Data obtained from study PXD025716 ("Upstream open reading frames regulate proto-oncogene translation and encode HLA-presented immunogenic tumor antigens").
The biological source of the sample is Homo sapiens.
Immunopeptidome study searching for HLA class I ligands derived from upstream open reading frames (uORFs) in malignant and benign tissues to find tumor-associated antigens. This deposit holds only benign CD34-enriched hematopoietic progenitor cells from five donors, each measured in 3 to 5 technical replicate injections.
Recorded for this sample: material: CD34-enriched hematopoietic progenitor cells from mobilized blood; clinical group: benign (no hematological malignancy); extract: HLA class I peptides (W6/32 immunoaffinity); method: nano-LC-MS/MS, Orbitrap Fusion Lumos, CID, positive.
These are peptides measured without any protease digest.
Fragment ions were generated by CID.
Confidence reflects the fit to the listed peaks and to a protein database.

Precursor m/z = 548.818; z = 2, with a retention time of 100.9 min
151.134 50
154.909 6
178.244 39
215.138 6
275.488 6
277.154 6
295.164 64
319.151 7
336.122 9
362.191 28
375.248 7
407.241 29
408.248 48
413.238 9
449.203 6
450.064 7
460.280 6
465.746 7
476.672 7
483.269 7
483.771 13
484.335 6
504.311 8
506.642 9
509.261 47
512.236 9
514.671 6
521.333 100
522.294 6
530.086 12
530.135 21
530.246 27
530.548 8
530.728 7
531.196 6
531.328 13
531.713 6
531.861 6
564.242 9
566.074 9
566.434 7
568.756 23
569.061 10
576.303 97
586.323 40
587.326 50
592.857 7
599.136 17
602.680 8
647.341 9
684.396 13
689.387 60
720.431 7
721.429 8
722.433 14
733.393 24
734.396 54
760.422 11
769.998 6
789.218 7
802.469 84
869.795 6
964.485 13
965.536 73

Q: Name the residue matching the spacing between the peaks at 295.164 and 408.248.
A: Spacing 113.084 -> leucine or isoleucine (L/I), residue mass 113.084.

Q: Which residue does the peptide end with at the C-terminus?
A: Leucine or isoleucine, symbol L/I.

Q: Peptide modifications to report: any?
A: None.

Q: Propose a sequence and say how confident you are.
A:
1. LLDAYLLYI (confidence 99%)

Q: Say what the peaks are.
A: 277.154 y2-H2O; 295.164 y2; 408.248 y3; 413.238 b4; 521.333 y4; 576.303 b5; 684.396 y5; 689.387 b6; 802.469 b7; 965.536 b8
Looks chimeric with: FLPDIFTEL [z=2] - 362.191 y3; 509.261 y4; 586.323 b5; 733.393 b6